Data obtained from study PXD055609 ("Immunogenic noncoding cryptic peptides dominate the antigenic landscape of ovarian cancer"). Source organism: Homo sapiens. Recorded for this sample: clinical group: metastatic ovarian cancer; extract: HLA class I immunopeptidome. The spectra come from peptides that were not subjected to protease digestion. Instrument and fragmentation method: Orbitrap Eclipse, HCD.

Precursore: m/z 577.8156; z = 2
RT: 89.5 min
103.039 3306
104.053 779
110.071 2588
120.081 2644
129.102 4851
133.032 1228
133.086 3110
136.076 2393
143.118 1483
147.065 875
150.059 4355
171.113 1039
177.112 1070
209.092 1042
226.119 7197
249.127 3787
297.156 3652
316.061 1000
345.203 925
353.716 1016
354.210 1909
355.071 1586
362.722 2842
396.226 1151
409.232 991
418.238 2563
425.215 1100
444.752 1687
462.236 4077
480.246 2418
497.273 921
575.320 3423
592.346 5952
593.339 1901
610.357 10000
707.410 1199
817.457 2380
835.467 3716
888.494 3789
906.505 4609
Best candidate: QPLGTLPQAVM (confidence 0.99)
PTMs: none
Calculated mass: 1153.6165 Da
Cleavages seen: 8 of 10
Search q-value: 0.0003
Precursor neutral mass: 1153.617 Da
Order taken from the database: Q1-P2, L3-G4
Ions assigned: 104.053 = imm(M), 143.118 = int(LG-CO), 150.059 = y1, 171.113 = int(LG), 209.092 = b2-NH3, 226.119 = b2, 249.127 = y2, 297.156 = int(PQA), 396.226 = b4, 480.246 = b5-NH3, 497.273 = b5, 592.346 = b6-H2O, 610.357 = b6, 707.410 = b7, 817.457 = b8-H2O, 835.467 = b8, 888.494 = b9-H2O, 906.505 = b9